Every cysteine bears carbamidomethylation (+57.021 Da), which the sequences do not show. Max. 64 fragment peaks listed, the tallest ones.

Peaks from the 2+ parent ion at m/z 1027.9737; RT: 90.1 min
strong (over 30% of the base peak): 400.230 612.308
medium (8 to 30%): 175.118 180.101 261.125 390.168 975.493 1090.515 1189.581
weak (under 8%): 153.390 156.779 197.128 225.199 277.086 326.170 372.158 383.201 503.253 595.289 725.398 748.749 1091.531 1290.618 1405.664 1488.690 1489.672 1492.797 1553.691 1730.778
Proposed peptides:
1. IM(ox)ELM(ox)DTVDSYIPDPQR | near certain, 99%
PTMs: oxidation on M2 and oxidation on M5
Calculated monoisotopic mass: 2053.9336 Da
Intensity explained: 85%
Precursor neutral mass: 2053.933 Da
Order not fixed by the main ion series: I1-M2, S10-Y11, P13-D14, P15-Q16
Peak identities:
y1: 175.12
b2-64: 197.13
b2: 261.13
internal-M(ox)E: 277.09
b3-64: 326.17
b3-18: 372.16
y3-17: 383.20
b3: 390.17
y3: 400.23
b4: 503.25
y10^2: 595.29
y5: 612.31
y6: 725.40
y8: 975.49
y9: 1090.52
y10: 1189.58
y11: 1290.62
y12: 1405.66
y13-64: 1488.69

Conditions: Multi-omics study (metagenomics, metatranscriptomics, metabolomics and metaproteomics) of fecal microbiomes from people with Parkinson's disease, people with idiopathic REM sleep behaviour disorder (a prodrome of Parkinson's disease) and healthy controls. These runs are label-free metaproteomics of stool samples, aimed at functional differences of the gut microbiome between the groups. The sample: organism: human gut metagenome; material: feces. Protease used: trypsin. The mass spectrometer was Q Exactive HF.